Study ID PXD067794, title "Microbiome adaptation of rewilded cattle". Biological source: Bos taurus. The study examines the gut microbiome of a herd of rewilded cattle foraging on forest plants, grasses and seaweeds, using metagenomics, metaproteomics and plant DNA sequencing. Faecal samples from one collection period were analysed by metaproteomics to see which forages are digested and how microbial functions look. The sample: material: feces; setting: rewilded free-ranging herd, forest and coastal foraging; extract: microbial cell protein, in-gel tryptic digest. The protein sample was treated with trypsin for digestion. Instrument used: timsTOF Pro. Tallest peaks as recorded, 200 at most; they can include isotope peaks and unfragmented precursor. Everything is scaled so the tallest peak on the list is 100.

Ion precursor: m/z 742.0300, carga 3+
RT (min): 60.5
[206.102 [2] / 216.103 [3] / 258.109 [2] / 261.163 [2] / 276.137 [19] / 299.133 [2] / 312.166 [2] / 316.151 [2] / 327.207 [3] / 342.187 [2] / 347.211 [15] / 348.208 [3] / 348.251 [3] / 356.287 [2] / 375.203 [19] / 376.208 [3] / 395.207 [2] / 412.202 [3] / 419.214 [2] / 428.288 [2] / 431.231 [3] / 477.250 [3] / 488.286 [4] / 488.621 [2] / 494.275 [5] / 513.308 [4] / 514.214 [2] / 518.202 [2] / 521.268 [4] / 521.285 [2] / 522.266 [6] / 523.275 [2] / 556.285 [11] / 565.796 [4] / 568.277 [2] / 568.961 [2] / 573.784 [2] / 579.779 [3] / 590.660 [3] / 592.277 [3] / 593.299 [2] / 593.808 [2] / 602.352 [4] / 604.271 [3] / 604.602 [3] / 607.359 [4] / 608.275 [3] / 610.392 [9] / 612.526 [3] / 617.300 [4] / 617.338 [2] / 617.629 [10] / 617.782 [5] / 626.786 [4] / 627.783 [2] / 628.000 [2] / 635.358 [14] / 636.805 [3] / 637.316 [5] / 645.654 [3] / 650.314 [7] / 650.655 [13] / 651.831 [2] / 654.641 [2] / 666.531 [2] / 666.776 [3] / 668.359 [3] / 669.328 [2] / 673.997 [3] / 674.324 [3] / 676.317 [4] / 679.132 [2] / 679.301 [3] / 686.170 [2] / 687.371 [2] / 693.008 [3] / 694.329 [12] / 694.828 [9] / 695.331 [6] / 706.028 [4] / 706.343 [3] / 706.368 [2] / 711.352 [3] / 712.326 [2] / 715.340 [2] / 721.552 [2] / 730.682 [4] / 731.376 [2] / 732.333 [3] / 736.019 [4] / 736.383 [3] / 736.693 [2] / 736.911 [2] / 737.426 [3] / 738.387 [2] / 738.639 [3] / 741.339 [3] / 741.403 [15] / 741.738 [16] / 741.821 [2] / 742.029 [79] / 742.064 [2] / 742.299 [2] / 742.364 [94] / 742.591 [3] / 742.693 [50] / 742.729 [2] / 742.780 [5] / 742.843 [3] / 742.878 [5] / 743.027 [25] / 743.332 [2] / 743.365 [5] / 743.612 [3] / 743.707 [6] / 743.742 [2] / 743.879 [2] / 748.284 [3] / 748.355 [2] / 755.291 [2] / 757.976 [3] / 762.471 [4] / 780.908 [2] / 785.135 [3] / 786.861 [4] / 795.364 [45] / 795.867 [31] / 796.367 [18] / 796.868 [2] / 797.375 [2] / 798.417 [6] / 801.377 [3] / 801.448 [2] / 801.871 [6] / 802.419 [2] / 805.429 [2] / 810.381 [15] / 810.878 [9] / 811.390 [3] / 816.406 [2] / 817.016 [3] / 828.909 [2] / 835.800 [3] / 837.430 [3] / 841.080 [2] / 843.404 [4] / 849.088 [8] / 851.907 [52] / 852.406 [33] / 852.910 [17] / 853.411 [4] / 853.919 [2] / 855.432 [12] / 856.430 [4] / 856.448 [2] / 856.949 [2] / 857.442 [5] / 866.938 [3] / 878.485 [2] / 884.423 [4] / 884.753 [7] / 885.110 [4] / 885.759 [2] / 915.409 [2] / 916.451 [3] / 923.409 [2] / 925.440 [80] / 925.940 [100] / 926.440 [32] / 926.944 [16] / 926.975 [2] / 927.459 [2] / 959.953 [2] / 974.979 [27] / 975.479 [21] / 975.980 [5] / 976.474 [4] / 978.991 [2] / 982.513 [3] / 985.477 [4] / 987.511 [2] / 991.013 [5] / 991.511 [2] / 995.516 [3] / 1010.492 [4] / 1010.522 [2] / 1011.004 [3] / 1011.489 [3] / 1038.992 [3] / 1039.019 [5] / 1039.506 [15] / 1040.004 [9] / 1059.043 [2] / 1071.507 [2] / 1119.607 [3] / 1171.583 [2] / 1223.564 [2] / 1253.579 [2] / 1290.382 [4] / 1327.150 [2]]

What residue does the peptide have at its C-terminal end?
Lysine, K.

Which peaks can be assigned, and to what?
556.285 [y5], 798.417 [y7 +EI], 855.432 [y8 +G], 521.268 [y10(2+) +SV], 593.299 [y12(2+) +GS], 636.805 [y13(2+) +S], 694.329 [y14(2+) +D], 795.364 [y15(2+) +W(ox)], 851.907 [y16(2+) +L], 925.440 [y17(2+) +F], 974.979 [y18(2+) +V], 1010.492 [y19(2+) +A], 673.997 [y19(3+)], 1038.992 [y20(2+) +G], 693.008 [y20(3+)], 276.137 [b3 +FGA], 375.203 [b4 +V], 522.266 [b5 +F], 635.358 [b6 +L], 837.430 [b7 +W(ox)], 1039.506 [b9 +DS], 419.214 [y8-H2O(2+)], 786.861 [y15-NH3(2+)], 843.404 [y16-NH3(2+)], 916.451 [y17-H2O(2+)], 617.338 [b6-H2O], 347.211 [a4], 494.275 [a5], 607.359 [a6], 1011.489 [a9], 736.019 [precursor-H2O(3+)], 742.029 [precursor(3+)], 376.208 [b4 13C], 694.828 [y14(2+) 13C], 695.331 [y14(2+) 13C2], 742.364 [precursor(3+) 13C], 742.693 [precursor(3+) 13C2], 795.867 [y15(2+) 13C], 796.367 [y15(2+) 13C2], 796.868 [y15(2+) 13C3], 852.406 [y16(2+) 13C], 852.910 [y16(2+) 13C2], 853.411 [y16(2+) 13C3], 856.430 [y8 13C], 925.940 [y17(2+) 13C], 926.440 [y17(2+) 13C2], 926.944 [y17(2+) 13C3], 975.479 [y18(2+) 13C], 975.980 [y18(2+) 13C2], 976.474 [y18(2+) 13C3]

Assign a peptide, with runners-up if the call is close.
FGAVFLW(ox)DSGSSVGEITGHNK
Certainty: strong
Next best: none close